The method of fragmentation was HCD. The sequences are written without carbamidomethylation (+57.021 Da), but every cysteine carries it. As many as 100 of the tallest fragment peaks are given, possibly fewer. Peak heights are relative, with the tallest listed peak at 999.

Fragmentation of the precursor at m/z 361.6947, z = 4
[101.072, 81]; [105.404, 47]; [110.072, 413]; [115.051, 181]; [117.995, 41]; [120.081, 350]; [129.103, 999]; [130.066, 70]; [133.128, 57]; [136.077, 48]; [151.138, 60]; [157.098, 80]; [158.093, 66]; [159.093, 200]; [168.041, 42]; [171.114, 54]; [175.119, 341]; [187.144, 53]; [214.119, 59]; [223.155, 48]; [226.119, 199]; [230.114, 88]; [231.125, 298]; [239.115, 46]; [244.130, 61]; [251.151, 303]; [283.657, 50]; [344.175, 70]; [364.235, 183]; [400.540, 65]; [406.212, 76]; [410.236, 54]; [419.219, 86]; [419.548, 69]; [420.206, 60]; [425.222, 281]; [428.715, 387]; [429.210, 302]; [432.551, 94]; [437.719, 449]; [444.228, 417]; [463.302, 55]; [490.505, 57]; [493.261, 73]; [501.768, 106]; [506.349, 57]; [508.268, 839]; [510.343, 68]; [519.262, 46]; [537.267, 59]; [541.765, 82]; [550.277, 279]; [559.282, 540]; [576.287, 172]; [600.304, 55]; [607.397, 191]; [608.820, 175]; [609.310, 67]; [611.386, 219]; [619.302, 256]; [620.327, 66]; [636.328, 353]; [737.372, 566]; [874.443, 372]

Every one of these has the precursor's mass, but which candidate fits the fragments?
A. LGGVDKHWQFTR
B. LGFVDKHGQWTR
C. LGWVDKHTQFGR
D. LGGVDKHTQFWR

Pick D, LGGVDKHTQFWR.

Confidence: very high, 99%
Explained peaks: 101.07 is immonium Q, 110.07 is immonium H, 115.05 is internal GG, 120.08 is immonium F, 129.10 is internal GV-CO, 157.10 is internal GV, 158.09 is y1-NH3+, 159.09 is immonium W, 171.11 is b2+, 175.12 is y1+, 214.12 is internal GGV, 230.11 is internal TQ, 239.12 is internal HT, 244.13 is internal DK, 344.18 is y2-NH3+, 406.21 is y9+++, 425.22 is y10+++, 428.72 is y6-H2O++, 429.21 is y6-NH3++, 437.72 is y6++, 444.23 is y11+++, 493.26 is y7-NH3++, 501.77 is y7++, 508.27 is y3+, 550.28 is y8-H2O++, 559.28 is y8++, 600.30 is y9-NH3++, 608.82 is y9++, 619.30 is y4-NH3+, 636.33 is y4+, 737.37 is y5+, 874.44 is y6+